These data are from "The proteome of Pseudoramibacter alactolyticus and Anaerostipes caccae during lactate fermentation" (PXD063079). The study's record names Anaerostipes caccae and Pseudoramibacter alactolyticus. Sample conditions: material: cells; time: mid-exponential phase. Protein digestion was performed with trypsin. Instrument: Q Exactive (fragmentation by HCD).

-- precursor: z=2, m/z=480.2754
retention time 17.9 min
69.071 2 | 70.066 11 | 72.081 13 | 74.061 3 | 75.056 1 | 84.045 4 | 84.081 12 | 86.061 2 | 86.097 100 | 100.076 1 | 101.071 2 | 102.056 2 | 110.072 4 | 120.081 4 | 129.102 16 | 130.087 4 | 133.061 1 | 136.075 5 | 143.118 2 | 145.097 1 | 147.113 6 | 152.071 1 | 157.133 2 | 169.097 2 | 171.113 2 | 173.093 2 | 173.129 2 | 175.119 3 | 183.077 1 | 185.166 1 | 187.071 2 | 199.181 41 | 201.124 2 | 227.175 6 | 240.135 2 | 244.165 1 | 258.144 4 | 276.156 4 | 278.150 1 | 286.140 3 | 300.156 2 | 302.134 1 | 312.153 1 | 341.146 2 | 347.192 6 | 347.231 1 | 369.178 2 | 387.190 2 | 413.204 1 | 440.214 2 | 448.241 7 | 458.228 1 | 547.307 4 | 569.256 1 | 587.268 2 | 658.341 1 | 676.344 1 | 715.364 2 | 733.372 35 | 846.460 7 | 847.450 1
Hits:
1. IIGEVTAEK (confidence 0.99)
Modifications: none
Formula: C42H74N10O15
Calculated mass: 958.5335 Da
Precursor error: +2.8 ppm
Species: Anaerostipes caccae
Neutral mass: 958.536 Da
Ion assignments:
  72.081 V immonium
  74.061 T immonium
  84.045 E-H2O immonium
  84.081 K-NH3 immonium
  86.097 L/I immonium
  102.056 E immonium
  129.102 y1-H2O
  130.087 y1-NH3
  143.118 int. IG-CO
  145.097 int. TA-CO
  147.113 y1
  171.113 int. IG
  173.093 int. TA
  173.129 int. VT-CO
  187.071 int. GE
  199.181 a2
  201.124 int. VT
  227.175 b2
  258.144 y2-H2O
  276.156 y2
  286.140 int. GEV
  300.156 int. IGE
  302.134 int. TAE
  347.192 y3
  387.190 int. GEVT
  448.241 y4
  547.307 y5
  658.341 y6-H2O
  676.344 y6
  715.364 y7-H2O
  733.372 y7
  846.460 y8